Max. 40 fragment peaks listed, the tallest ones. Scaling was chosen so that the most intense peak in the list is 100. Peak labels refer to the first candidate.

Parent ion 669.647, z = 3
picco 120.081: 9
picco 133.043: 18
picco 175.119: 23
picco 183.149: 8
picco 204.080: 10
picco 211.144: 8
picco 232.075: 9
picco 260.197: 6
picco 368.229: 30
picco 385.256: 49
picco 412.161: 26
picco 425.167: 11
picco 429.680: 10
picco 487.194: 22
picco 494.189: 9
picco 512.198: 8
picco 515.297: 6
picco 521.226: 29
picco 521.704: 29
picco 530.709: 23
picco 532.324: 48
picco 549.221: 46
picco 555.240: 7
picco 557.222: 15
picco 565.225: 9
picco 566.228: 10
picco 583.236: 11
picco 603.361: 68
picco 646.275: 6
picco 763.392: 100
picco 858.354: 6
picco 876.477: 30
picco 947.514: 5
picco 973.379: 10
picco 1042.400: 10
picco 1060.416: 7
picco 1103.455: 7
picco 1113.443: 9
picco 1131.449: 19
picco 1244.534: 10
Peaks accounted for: immonium F at 120.081, immonium C(cam) at 133.043, y1 at 175.119, int(PI-CO) at 183.149, int(C(cam)A-CO) at 204.080, int(PI) at 211.144, int(C(cam)A) at 232.075, y3-NH3 at 368.229, y3 at 385.256, b3 at 412.161, int(PPDD) at 425.167, b7^2 at 429.680, b8^2 at 487.194, int(PPDDS) at 512.198, y4-NH3 at 515.297, a4 at 521.226, b9-H2O^2 at 521.704, b9^2 at 530.709, y4 at 532.324, b4 at 549.221, b10-H2O^2 at 557.222, b10^2 at 566.228, int(PPDDSA) at 583.236, y5 at 603.361, b5 at 646.275, y6 at 763.392, b7 at 858.354, y7 at 876.477, y8 at 947.514, b8 at 973.379, b9-H2O at 1042.400, b9 at 1060.416, a10 at 1103.455, b10-H2O at 1113.443, b10 at 1131.449, b11 at 1244.534
Likeliest peptide: (pyro)-QYHHPPDDSALC(cam)AFPIR
Conf.: 99%
Calculated monoisotopic mass: 2005.9105 Da
Bonds covered: 12 of 16
Protein match: Plexin-A2 (PLXNA2, O75051)
Position in protein: 345-361

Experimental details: The sample material stems from Homo sapiens. The proteins had been digested by trypsin. Precursor fragmentation: HCD.